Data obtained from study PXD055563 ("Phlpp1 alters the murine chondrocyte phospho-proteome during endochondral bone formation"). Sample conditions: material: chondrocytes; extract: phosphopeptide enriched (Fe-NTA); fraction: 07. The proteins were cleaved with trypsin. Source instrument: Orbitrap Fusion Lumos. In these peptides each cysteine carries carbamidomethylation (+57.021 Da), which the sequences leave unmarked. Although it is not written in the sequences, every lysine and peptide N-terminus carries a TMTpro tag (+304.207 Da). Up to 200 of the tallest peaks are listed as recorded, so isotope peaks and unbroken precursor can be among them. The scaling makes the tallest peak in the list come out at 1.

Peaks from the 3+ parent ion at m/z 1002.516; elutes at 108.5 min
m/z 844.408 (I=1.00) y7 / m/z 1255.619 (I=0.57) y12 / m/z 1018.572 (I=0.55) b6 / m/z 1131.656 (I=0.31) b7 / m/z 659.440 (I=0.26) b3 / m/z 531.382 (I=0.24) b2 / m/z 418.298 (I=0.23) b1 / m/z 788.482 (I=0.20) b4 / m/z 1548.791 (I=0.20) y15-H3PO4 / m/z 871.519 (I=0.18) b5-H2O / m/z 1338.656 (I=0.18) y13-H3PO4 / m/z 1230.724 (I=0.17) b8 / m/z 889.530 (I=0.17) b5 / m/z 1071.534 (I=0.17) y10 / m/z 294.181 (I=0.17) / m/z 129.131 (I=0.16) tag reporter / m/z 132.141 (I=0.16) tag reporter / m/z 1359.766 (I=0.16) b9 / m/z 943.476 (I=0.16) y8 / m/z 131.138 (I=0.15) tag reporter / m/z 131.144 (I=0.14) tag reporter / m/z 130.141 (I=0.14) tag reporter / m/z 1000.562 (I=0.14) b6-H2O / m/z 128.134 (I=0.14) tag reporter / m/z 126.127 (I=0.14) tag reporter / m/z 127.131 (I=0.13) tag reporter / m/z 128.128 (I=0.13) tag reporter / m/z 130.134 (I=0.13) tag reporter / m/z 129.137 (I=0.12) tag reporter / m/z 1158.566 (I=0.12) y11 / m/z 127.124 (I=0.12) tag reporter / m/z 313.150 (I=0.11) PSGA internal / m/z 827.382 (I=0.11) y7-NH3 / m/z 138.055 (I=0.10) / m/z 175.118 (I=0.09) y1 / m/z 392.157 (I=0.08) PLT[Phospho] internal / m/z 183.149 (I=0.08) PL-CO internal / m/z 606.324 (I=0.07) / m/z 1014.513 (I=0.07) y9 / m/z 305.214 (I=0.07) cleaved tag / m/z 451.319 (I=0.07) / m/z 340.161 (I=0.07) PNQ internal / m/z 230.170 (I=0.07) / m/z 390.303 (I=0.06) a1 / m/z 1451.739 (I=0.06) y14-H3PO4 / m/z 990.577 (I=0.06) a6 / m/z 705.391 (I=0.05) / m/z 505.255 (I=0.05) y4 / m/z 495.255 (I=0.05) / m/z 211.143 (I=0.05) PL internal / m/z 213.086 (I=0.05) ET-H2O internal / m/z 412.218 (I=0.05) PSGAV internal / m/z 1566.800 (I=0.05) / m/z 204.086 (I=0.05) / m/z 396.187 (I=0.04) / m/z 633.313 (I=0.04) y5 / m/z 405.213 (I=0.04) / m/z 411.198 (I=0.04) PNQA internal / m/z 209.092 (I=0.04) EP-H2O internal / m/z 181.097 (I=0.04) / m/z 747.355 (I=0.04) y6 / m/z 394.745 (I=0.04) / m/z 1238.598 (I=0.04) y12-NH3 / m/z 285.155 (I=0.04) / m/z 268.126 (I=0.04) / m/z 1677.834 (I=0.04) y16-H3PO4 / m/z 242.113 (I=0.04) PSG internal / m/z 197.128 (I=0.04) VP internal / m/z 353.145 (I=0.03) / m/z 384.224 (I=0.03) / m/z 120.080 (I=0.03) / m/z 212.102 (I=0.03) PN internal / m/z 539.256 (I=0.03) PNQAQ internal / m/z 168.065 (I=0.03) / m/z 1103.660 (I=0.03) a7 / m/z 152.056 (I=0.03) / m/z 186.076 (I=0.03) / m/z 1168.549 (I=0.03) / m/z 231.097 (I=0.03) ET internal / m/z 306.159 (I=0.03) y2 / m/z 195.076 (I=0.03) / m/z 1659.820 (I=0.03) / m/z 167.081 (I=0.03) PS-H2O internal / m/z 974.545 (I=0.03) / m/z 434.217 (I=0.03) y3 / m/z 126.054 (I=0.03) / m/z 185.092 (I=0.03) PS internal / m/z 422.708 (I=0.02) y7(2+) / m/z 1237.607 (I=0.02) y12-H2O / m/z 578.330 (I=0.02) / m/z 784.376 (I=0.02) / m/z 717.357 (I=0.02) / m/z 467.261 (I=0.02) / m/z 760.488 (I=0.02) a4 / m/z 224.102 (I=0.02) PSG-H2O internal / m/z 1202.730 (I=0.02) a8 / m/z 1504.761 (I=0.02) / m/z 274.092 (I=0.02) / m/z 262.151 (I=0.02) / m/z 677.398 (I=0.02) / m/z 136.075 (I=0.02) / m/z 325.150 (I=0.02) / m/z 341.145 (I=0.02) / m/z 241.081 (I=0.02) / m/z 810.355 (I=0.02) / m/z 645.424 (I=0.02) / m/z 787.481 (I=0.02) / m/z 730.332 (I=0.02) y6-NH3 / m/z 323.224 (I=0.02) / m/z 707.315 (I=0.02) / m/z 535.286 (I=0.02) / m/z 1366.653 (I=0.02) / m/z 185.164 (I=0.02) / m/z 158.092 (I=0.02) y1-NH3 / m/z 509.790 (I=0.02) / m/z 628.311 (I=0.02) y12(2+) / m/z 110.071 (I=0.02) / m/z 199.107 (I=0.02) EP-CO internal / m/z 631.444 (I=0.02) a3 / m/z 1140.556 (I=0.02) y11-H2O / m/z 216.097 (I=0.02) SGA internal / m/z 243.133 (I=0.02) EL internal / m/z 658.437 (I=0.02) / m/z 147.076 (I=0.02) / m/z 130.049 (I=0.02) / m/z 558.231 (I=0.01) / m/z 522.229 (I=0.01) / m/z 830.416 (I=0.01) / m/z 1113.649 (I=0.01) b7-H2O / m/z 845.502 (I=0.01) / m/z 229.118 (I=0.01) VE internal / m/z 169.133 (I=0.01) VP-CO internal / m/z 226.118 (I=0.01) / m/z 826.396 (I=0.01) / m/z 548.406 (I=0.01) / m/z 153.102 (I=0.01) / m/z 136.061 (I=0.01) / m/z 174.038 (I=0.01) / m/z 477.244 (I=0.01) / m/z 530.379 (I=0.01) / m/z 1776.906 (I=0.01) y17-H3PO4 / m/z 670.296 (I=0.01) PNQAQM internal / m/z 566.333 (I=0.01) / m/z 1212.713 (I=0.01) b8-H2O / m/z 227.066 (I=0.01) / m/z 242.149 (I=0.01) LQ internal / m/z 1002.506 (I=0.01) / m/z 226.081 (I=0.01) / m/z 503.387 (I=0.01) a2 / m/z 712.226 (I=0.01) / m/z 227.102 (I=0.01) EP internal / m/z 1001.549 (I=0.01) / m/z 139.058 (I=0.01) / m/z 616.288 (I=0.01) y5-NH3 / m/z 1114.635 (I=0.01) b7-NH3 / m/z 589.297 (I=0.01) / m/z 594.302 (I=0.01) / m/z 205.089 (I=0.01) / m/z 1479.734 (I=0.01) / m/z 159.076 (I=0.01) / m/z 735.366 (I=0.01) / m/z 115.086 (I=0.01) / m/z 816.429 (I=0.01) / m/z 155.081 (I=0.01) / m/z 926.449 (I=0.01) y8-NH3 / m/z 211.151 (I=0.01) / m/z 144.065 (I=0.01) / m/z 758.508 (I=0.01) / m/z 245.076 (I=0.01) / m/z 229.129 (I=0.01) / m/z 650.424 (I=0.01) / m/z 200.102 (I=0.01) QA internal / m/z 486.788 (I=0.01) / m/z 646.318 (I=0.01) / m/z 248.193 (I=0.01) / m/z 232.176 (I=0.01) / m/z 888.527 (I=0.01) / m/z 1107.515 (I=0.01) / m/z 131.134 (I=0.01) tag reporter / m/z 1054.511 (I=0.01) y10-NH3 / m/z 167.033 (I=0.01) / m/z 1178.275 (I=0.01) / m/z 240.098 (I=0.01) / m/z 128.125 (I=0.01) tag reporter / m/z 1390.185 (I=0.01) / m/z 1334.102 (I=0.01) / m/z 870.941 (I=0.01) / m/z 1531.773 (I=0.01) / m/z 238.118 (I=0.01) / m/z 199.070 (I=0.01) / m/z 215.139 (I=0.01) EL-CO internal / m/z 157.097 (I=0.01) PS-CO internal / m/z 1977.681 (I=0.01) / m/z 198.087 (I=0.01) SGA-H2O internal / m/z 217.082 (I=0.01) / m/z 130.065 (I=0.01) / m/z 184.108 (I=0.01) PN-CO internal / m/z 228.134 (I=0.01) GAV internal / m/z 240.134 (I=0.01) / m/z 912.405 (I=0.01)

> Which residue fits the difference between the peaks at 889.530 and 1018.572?
The observed gap, 129.042, agrees with the residue mass of glutamate (E), 129.043.

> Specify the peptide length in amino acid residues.
It has 24 residues.

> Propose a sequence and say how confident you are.
LLQETELVEPLT[Phospho]PSGAVPNQAQMR
Match probability: 0.99

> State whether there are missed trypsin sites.
No.